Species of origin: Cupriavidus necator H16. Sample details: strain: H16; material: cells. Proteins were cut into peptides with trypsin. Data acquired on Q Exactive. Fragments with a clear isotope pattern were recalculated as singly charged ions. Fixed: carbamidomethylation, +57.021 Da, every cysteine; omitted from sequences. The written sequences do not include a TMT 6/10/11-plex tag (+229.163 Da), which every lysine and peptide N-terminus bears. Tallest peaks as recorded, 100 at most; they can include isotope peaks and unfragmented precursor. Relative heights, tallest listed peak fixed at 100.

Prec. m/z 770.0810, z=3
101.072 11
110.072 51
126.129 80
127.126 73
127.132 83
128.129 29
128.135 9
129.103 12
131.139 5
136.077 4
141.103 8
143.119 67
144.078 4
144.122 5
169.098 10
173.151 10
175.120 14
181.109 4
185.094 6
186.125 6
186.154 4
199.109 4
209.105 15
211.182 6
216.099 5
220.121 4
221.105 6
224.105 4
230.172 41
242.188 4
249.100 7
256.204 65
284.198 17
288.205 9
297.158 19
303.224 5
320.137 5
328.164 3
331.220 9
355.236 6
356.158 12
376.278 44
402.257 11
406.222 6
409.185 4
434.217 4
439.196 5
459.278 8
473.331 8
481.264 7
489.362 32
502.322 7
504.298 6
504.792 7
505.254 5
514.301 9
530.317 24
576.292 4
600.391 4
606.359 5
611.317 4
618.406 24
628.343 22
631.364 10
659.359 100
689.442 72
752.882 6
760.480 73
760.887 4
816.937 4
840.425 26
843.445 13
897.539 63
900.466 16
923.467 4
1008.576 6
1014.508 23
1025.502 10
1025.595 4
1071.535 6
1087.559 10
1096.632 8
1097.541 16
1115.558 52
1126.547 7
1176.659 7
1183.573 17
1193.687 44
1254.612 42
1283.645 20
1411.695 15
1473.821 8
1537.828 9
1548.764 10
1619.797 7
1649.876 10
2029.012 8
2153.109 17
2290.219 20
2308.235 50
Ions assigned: [(101.072, "immonium Q"), (110.072, "immonium H"), (126.129, "reporter ion"), (127.126, "reporter ion"), (127.132, "reporter ion"), (128.129, "reporter ion"), (128.135, "reporter ion"), (131.139, "reporter ion"), (141.103, "PA-CO internal"), (169.098, "PA internal"), (181.109, "HA-CO internal"), (185.094, "PS internal"), (199.109, "TP internal"), (209.105, "HA internal"), (216.099, "NT internal"), (230.172, "cleaved tag"), (297.158, "PAQ internal"), (303.224, "a1"), (331.220, "b1"), (356.158, "PSGN internal"), (376.278, "y1"), (402.257, "b2"), (409.185, "HAAE internal"), (434.217, "PAQH internal"), (459.278, "b3"), (489.362, "y2"), (502.322, "a4"), (504.298, "y7-H2O²⁺"), (504.792, "y7-NH3²⁺"), (505.254, "PAQHA internal"), (530.317, "b4"), (576.292, "PAQHAA internal"), (600.391, "y3-H2O"), (618.406, "y3"), (631.364, "a5"), (659.359, "b5"), (689.442, "y4"), (760.480, "y5"), (816.937, "y14-NH3²⁺"), (843.445, "b7"), (897.539, "y6"), (900.466, "b8"), (1008.576, "y7-NH3"), (1014.508, "b9"), (1025.595, "y7"), (1087.559, "a10"), (1096.632, "y8"), (1097.541, "b10-H2O"), (1115.558, "b10"), (1176.659, "y9-NH3"), (1193.687, "y9"), (1283.645, "b12"), (1411.695, "b13"), (1548.764, "b14"), (1619.797, "b15"), (1649.876, "y14"), (2308.235, "prec")]
Top candidate: TAGAEPSGNTPAQHAAEIK (99%)
Modified residues: only the fixed ones
Formula: C93[13C]8H164N26[15N]2O33
Calculated mass: 2307.2225 Da
Precursor error: -0.6 ppm
Residues the ladder does not order: P6-S7